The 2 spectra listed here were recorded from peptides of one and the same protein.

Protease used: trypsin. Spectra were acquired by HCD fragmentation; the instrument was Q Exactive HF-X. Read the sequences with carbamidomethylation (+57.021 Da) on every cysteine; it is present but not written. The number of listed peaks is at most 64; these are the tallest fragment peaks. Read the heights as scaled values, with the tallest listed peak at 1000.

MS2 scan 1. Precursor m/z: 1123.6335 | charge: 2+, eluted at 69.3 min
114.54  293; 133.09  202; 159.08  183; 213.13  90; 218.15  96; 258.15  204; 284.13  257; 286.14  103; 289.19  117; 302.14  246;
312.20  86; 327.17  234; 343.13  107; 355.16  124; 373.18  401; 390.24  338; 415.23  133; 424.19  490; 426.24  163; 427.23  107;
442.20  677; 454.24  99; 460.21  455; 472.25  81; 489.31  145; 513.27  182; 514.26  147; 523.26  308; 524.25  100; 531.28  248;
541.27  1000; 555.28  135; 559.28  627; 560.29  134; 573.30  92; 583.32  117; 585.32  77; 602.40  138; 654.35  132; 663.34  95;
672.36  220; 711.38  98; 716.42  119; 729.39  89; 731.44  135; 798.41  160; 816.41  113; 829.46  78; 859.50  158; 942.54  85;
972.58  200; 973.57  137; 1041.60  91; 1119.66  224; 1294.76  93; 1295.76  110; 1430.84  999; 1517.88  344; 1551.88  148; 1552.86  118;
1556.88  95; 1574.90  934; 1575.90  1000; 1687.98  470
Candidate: SAVDSVIGSPTLFLQELVTAAK
Match probability: 99%
Close rivals: nothing close
Fragment matches:
114.54  293 = n/a; 133.09  202 = n/a; 159.08  183 = b2; 213.13  90 = n/a; 218.15  96 = y2; 258.15  204 = b3; 284.13  257 = int VDS-H2O; 286.14  103 = int AVD; 289.19  117 = y3; 302.14  246 = int VDS;
312.20  86 = int PTL; 327.17  234 = n/a; 343.13  107 = n/a; 355.16  124 = b4-H2O; 373.18  401 = b4; 390.24  338 = y4; 415.23  133 = n/a; 424.19  490 = n/a; 426.24  163 = n/a; 427.23  107 = n/a;
442.20  677 = b5-H2O; 454.24  99 = n/a; 460.21  455 = b5; 472.25  81 = n/a; 489.31  145 = y5; 513.27  182 = n/a; 514.26  147 = n/a; 523.26  308 = n/a; 524.25  100 = n/a; 531.28  248 = a6;
541.27  1000 = b6-H2O; 555.28  135 = n/a; 559.28  627 = b6; 560.29  134 = n/a; 573.30  92 = n/a; 583.32  117 = n/a; 585.32  77 = n/a; 602.40  138 = y6; 654.35  132 = b7-H2O; 663.34  95 = n/a;
672.36  220 = b7; 711.38  98 = b8-H2O; 716.42  119 = n/a; 729.39  89 = b8; 731.44  135 = y7; 798.41  160 = b9-H2O; 816.41  113 = b9; 829.46  78 = n/a; 859.50  158 = y8; 942.54  85 = n/a;
972.58  200 = y9; 973.57  137 = n/a; 1041.60  91 = n/a; 1119.66  224 = y10; 1294.76  93 = n/a; 1295.76  110 = n/a; 1430.84  999 = y13; 1517.88  344 = y14; 1551.88  148 = n/a; 1552.86  118 = n/a;
1556.88  95 = y15-H2O; 1574.90  934 = y15; 1575.90  1000 = y15 isotope; 1687.98  470 = y16

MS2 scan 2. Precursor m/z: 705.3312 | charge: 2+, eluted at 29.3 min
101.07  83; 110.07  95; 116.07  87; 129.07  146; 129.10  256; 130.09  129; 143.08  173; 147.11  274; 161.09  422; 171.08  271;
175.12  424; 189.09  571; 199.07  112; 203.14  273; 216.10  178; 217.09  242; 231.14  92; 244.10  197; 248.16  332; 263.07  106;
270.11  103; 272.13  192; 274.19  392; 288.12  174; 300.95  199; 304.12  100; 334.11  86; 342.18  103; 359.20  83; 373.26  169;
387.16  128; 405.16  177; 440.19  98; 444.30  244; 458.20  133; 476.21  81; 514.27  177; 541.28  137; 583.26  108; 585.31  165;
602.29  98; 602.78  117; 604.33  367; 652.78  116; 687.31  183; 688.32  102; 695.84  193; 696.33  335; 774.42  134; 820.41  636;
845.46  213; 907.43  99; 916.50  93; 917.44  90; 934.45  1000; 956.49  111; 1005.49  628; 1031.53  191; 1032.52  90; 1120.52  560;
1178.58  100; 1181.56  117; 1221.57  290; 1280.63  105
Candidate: TSTDANDTCAVVR
Match probability: 99%
Close rivals: nothing close
Fragment matches:
101.07  83 = n/a; 110.07  95 = n/a; 116.07  87 = n/a; 129.07  146 = n/a; 129.10  256 = n/a; 130.09  129 = n/a; 143.08  173 = n/a; 147.11  274 = n/a; 161.09  422 = a2; 171.08  271 = b2-H2O;
175.12  424 = y1; 189.09  571 = b2; 199.07  112 = int TD-H2O; 203.14  273 = n/a; 216.10  178 = n/a; 217.09  242 = int TD; 231.14  92 = n/a; 244.10  197 = n/a; 248.16  332 = n/a; 263.07  106 = n/a;
270.11  103 = int TDA-H2O; 272.13  192 = b3-H2O; 274.19  392 = y2; 288.12  174 = int TDA; 300.95  199 = n/a; 304.12  100 = int STD; 334.11  86 = n/a; 342.18  103 = n/a; 359.20  83 = n/a; 373.26  169 = y3;
387.16  128 = b4-H2O; 405.16  177 = b4; 440.19  98 = n/a; 444.30  244 = y4; 458.20  133 = b5-H2O; 476.21  81 = b5; 514.27  177 = n/a; 541.28  137 = n/a; 583.26  108 = n/a; 585.31  165 = n/a;
602.29  98 = y11-H2O^2+; 602.78  117 = n/a; 604.33  367 = y5; 652.78  116 = n/a; 687.31  183 = n/a; 688.32  102 = n/a; 695.84  193 = n/a; 696.33  335 = parent-H2O^2+; 774.42  134 = n/a; 820.41  636 = y7;
845.46  213 = n/a; 907.43  99 = n/a; 916.50  93 = n/a; 917.44  90 = n/a; 934.45  1000 = y8; 956.49  111 = n/a; 1005.49  628 = y9; 1031.53  191 = n/a; 1032.52  90 = n/a; 1120.52  560 = y10;
1178.58  100 = n/a; 1181.56  117 = n/a; 1221.57  290 = y11; 1280.63  105 = n/a

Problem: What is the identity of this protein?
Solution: Triosephosphate isomerase (tpiA, A0A2R7ZY68, Carnobacterium divergens).

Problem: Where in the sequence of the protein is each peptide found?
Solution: SAVDSVIGSPTLFLQELVTAAK (34-55), TSTDANDTCAVVR (179-191).

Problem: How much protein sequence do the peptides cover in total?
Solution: A total of 35 of 251 residues (14%).